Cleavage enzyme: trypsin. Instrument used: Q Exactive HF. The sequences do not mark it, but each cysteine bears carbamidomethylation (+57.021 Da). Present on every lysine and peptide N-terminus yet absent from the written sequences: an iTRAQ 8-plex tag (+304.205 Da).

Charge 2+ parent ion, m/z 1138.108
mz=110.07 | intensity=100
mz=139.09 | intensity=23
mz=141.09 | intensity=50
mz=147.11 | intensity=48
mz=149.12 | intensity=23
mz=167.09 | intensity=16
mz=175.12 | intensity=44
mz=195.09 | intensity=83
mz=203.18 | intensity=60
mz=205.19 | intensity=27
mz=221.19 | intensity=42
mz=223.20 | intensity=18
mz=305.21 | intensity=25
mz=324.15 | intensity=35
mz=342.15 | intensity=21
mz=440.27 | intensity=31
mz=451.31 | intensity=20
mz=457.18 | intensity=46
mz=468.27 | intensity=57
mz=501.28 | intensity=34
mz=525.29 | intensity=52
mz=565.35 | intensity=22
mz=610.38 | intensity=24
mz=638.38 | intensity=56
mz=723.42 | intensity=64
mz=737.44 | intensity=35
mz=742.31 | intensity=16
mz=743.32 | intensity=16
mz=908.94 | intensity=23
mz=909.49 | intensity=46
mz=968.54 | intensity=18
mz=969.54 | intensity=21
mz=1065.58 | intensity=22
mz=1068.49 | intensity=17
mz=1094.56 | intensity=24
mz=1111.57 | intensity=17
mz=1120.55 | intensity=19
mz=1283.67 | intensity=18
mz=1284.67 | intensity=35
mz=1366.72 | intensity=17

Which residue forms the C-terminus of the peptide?
Lysine (K).

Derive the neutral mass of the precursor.
2274.201 Da = 2 × (m/z − 1.00728).

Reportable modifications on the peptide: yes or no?
None to report.

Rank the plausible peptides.
#1 YGIVGDGVVCIDGTGGK - confident

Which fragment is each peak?
y1 at 451.31, y3 at 565.35, y5 at 723.42, y8 at 1111.57, y11 at 1366.72, b1 at 468.27, b2 at 525.29, b3 at 638.38, b4 at 737.44, b6 at 909.49, b8 at 1065.58, a1 at 440.27, a3 at 610.38

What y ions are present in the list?
y1, y3, y5, y8 and y11.

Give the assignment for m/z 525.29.
Ion b2 is the peak at m/z 525.29: the first 2 residues (YG), charge 1+.